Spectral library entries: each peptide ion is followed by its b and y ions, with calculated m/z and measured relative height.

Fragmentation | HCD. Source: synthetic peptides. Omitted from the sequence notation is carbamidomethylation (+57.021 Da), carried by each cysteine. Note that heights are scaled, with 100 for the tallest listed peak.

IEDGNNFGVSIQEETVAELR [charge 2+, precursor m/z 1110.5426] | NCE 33
1691.860 13 <y15>
1577.817 28 <y14>
1430.749 65 <y13>
1373.727 24 <y12>
1274.659 100 <y11>
1187.627 23 <y10>
1074.543 44 <y9>
946.484 27 <y8>
817.441 16 <y7>
688.399 17 <y6>
587.351 13 <y5>
288.203 31 <y2>
175.119 24 <y1>

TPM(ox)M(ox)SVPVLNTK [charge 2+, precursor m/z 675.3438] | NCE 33
1151.580 6 <y10>
1004.544 17 <y9>
988.484 3 <b9>
875.400 7 <b8>
857.509 25 <y8>
770.477 13 <y7>
679.279 12 <b6>
671.409 100 <y6>
624.820 36 <y11++>
580.211 5 <b5>
576.294 4 <y10++>
493.179 4 <b4>
475.287 26 <y4>
362.203 29 <y3>
346.143 4 <b3>
336.208 2 <y6++>
248.160 25 <y2>
199.108 13 <b2>
147.113 23 <y1>

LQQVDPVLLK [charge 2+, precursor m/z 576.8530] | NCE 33
911.556 57 <y8>
783.497 34 <y7>
780.425 4 <b7>
684.429 31 <y6>
584.304 2 <b5>
569.402 100 <y5>
472.349 2 <y4>
373.281 25 <y3>
370.208 13 <b3>
260.197 19 <y2>
242.150 54 <b2>
147.113 19 <y1>